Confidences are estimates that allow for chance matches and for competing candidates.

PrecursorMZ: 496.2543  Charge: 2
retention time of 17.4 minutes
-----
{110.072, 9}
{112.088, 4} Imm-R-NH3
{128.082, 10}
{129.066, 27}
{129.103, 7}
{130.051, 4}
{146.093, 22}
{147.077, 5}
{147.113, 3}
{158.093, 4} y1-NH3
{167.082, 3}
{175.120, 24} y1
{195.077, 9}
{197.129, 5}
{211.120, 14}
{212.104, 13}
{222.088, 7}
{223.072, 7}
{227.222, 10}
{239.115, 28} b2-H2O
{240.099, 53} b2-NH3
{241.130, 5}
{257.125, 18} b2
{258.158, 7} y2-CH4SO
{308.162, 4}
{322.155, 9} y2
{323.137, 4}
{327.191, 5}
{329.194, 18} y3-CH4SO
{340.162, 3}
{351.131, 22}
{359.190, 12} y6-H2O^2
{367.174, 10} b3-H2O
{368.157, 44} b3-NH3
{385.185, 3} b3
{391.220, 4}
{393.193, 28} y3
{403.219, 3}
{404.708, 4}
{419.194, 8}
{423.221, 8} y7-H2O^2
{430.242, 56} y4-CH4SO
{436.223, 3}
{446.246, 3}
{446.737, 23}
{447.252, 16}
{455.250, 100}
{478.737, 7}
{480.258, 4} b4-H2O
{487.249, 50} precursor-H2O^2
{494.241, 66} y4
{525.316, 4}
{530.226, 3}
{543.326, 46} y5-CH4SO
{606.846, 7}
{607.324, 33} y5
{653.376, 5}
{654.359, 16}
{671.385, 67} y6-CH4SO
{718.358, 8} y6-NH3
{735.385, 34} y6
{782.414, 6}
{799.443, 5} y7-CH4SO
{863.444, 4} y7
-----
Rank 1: QQQLTAM(ox)R
Reliability: firm
PTMs: oxidation on M7; Chemical formula: C39H70N14O14S; Monoisotopic mass: 990.4917 Da; Error: +2.4 ppm; Bonds covered: 7 of 7; Precursor neutral mass: 990.494 Da; Stretches of unproven order: none

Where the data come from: The origin of the sample is Danio rerio. The proteins were cleaved with trypsin. Precursors were fragmented using HCD.